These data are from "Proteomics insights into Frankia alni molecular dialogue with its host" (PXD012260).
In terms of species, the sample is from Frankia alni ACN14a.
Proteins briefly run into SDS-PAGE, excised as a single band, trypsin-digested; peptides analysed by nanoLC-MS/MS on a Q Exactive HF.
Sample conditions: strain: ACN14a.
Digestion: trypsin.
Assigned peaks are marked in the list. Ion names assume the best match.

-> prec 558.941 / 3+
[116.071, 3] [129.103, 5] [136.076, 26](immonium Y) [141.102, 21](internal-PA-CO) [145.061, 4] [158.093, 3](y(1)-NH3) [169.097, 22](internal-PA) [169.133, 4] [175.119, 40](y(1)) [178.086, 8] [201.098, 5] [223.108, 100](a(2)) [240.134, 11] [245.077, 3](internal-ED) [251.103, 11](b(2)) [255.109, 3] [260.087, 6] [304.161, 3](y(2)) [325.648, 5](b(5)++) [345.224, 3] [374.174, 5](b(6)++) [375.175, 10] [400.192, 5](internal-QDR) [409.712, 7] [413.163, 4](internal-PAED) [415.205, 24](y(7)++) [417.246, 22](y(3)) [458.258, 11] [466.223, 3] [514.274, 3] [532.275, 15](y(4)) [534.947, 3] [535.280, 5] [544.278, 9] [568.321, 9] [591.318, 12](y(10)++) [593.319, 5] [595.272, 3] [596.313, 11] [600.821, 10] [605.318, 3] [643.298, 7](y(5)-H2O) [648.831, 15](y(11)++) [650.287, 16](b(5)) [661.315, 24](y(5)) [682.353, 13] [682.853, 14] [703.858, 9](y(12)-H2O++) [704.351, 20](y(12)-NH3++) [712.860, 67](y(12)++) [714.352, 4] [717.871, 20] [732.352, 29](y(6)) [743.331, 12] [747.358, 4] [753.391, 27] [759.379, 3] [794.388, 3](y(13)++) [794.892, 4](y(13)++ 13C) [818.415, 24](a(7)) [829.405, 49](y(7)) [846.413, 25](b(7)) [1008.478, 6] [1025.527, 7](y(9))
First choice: SYQDRPVPAEDLER, 99%
Modified residues: none
Formula: C71H111N21O26
Share of listed intensity explained: 72%
Bond coverage: 13 of 13
Protein: NADH dehydrogenase/NAD(P)H nitroreductase (FRAAL2428, Q0RN18)
Residues: 15-28
Protein's organism: Frankia alni
Precursor neutral mass: 1673.801 Da
Stretches of unproven order: none